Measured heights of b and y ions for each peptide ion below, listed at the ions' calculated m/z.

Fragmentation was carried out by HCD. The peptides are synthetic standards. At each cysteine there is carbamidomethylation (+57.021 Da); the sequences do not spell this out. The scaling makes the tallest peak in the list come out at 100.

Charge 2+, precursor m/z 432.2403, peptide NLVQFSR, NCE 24
[175.119,3][y1] [228.134,44][b2] [262.151,4][y2] [269.143,2][y4^2] [318.677,5][y5^2] [327.203,18][b3]
[375.219,2][y6^2] [409.219,16][y3] [537.278,66][y4] [636.346,100][y5] [749.430,2][y6]

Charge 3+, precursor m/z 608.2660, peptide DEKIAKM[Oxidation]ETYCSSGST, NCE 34
[120.066,100][y1] [207.098,25][y2] [245.077,25][b2] [373.172,15][b3] [481.237,3][b8^2] [486.256,32][b4]
[531.760,10][b9^2] [557.293,24][b5] [613.292,12][b10^2] [685.388,5][b6] [693.307,3][b11^2] [961.466,2][b8]
[1062.514,3][b9] [1225.577,2][b10]

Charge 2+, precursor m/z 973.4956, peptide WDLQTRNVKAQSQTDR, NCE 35
[175.119,36][y1] [302.114,9][b2] [415.198,3][b3] [606.284,6][y5] [805.380,9][y7] [822.942,100][y14^2]
[886.440,6][b15^2] [933.475,9][y8] [1032.543,6][y9] [1141.611,6][b9] [1146.586,9][y10] [1771.872,6][b15]

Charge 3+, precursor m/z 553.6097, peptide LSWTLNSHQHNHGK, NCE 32
[147.113,2][y1] [201.123,29][b2] [204.134,13][y2] [341.193,21][y3] [429.210,8][y7^2] [455.236,14][y4]
[472.726,12][y8^2] [529.747,28][y9^2] [586.289,40][y10^2] [592.295,18][y5] [636.813,100][y11^2] [720.354,9][y6]
[729.853,74][y12^2] [773.369,91][y13^2] [857.413,14][y7] [944.445,15][y8] [1058.487,20][y9] [1171.572,3][y10]
[1272.619,5][y11]

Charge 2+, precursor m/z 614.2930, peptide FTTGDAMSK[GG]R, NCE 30
[175.119,7][y1] [249.123,26][b2] [411.200,2][y6^2] [417.257,4][y2] [439.711,5][y7^2] [490.235,25][y8^2]
[504.289,28][y3] [522.219,4][b5] [540.759,8][y9^2] [635.329,35][y4] [706.366,42][y5] [821.393,24][y6]
[878.415,65][y7] [979.463,100][y8] [1080.510,11][y9]

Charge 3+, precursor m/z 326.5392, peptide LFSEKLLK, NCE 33
[147.113,100][y1] [187.144,2][y3^2] [260.197,77][y2] [261.160,9][b2] [303.168,2][b5^2] [348.192,2][b3]
[359.229,24][y6^2] [373.281,61][y3] [432.763,8][y7^2] [501.376,52][y4] [605.329,22][b5] [630.419,35][y5]
[717.451,83][y6]

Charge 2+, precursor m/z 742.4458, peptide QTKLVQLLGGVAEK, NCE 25
[147.113,33][y1] [230.114,13][b2] [276.155,7][y2] [347.193,33][y3] [358.208,13][b3] [471.293,33][b4]
[503.282,7][y5] [519.819,7][b10^2] [560.304,60][y6] [570.361,33][b5] [627.893,87][y12^2] [669.393,7][b13^2]
[673.388,53][y7] [678.417,27][y13^2] [786.472,53][y8] [811.504,13][b7] [914.531,100][y9] [1013.599,100][y10]
[1126.683,67][y11] [1137.699,13][b11] [1254.778,27][y12] [1337.779,13][b13]

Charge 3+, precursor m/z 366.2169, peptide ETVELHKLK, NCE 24
[147.113,6][y1] [194.650,1][y3^2] [231.098,1][b2] [260.197,4][y2] [263.179,11][y4^2] [319.721,31][y5^2]
[384.242,83][y6^2] [388.292,8][y3] [433.777,100][y7^2] [475.769,3][b8^2] [484.300,16][y8^2] [525.351,13][y4]
[638.435,10][y5] [767.477,6][y6]

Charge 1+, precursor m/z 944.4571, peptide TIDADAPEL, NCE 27
[215.139,7][b2] [261.145,2][y2] [330.166,9][b3] [358.197,100][y3] [401.203,7][b4] [429.234,16][y4]
[516.230,13][b5] [587.267,12][b6] [813.362,1][b8]

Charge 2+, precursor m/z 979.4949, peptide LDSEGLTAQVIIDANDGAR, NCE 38
[175.119,27][y1] [229.118,16][b2] [303.178,100][y3] [316.150,7][b3] [418.204,3][y4] [445.193,3][b4]
[502.214,9][b5] [532.247,6][y5] [603.284,85][y6] [718.311,32][y7] [831.396,34][y8] [944.480,63][y9]
[1043.548,44][y10] [1171.607,28][y11] [1242.644,28][y12] [1343.691,37][y13] [1355.705,3][b13] [1456.775,3][y14]
[1513.797,6][y15]

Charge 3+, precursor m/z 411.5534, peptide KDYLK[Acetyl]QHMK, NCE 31
[147.113,52][y1] [208.110,7][y3^2] [244.129,18][b2] [278.153,58][y2] [357.192,17][y5^2] [407.193,21][b3]
[413.734,38][y6^2] [415.212,65][y3] [478.253,6][b7^2] [495.266,23][y7^2] [520.277,28][b4] [543.271,38][y4]
[543.774,1][b8^2] [552.779,31][y8^2] [690.382,10][b5] [713.376,100][y5] [818.441,3][b6] [826.460,65][y6]
[955.500,1][b7]

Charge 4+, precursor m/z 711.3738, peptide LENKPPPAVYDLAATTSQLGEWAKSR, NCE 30
[175.119,8][y1] [243.134,25][b2] [262.151,14][y2] [340.192,7][b6^2] [357.177,8][b3] [388.719,1][b7^2]
[390.246,9][y3] [417.217,4][y7^2] [424.237,15][b8^2] [461.283,11][y4] [473.771,24][b9^2] [485.272,8][b4]
[537.788,2][y9^2] [581.304,21][y10^2] [582.325,9][b5] [612.817,31][b11^2] [631.828,26][y11^2] [647.362,20][y5]
[669.359,5][b12^2] [679.377,4][b6] [682.352,56][y12^2] [704.877,4][b13^2] [717.870,90][y13^2] [753.389,100][y14^2]
[754.390,39][y21^3] [776.405,9][y6] [786.741,12][y22^3] [809.931,36][y15^2] [829.439,2][y23^3] [833.426,61][y7]
[847.467,45][b8] [867.444,49][y16^2] [946.510,71][y8] [948.989,32][b18^2] [998.510,5][y18^2] [1074.569,12][y9]
[1082.555,5][y20^2] [1161.601,16][y10] [1179.608,5][y22^2] [1224.626,17][b11] [1262.649,11][y11] [1363.696,6][y12]
[1434.734,2][y13]